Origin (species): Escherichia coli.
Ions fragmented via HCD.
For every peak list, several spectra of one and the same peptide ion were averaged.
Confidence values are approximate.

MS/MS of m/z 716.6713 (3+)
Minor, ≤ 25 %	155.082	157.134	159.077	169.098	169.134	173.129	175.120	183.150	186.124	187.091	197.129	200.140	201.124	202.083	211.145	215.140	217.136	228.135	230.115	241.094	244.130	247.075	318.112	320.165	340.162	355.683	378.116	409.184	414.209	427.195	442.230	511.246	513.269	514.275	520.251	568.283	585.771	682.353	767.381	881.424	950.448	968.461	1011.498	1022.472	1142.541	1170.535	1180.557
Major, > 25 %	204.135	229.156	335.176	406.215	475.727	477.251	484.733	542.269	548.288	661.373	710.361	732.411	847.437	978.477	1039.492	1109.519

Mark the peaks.
204.14 = y2; 335.18 = y3; 406.22 = y4; 477.25 = y5; 548.29 = y6; 661.37 = y7; 732.41 = y8; 847.44 = y9; 978.48 = y10; 1109.52 = y11; 1180.56 = y12; 414.21 = b4; 542.27 = b5; 320.17 = b6^2+; 710.36 = b7; 355.68 = b7^2+; 767.38 = b8; 881.42 = b9; 968.46 = b10; 484.73 = b10^2+; 1039.49 = b11; 520.25 = b11^2+; 1170.54 = b12; 585.77 = b12^2+; 186.12 = y2-H2O; 950.45 = b10-H2O; 475.73 = b10-H2O^2+; 1022.47 = b11-NH3; 511.25 = b11-H2O^2+; 514.28 = a5; 1011.50 = a11; 1142.54 = a12; 159.08 = int(SA); 169.10 = int(PA); 202.08 = int(NS); 247.08 = int(MD); 318.11 = int(MDA); 340.16 = int(PAGN); 378.12 = int(MMD); 427.20 = int(PAGNS)

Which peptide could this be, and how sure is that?
1. GREAQPAGNSAMMDALAAAMGK [secure]

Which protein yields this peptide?
Protein YhgF (yhgF, P46837), residues 750 to 771.

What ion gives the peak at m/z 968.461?
mz=968.461; ion=b10; description=the first 10 residues (GREAQPAGNS), charge 1+

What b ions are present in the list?
b4, b5, b6, b7, b8, b9, b10, b11 and b12.

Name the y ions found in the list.
y2, y3, y4, y5, y6, y7, y8, y9, y10, y11 and y12.